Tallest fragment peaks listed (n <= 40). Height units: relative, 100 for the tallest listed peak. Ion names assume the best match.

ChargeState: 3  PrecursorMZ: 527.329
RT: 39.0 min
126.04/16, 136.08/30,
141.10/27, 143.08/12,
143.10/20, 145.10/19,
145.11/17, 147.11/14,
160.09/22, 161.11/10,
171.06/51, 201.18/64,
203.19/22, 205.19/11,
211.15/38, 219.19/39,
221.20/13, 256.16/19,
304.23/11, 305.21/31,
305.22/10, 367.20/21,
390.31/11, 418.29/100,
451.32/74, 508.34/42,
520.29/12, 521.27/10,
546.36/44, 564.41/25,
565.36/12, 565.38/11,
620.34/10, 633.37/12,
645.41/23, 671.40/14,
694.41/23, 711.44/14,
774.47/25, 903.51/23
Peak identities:
y1: 451.32
y2: 564.41
b1: 418.29
b2: 546.36
b3: 645.41
b4: 774.47
b5: 903.51
whole tag: 305.21
Possible identities:
#1 [+304.2054]-LQVEELLK[+304.2054] | 0.50
#2 [+304.2054]-LQVEEILK[+304.2054] | 0.50
Observed mass: 1578.965 Da

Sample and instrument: The sample originates from Mus musculus. The sample: material: cultured fibroblast cells; time: 24 h treatment; medium: DMEM with 10% fetal bovine serum; mixed in run: normal NIH-3T3 and Ras-transformed NIH-3T3 cells treated with vehicle (DMSO), geldanamycin, PU-H71 or pochoxime A. The proteins were cleaved with trypsin. The instrument was TripleTOF 5600.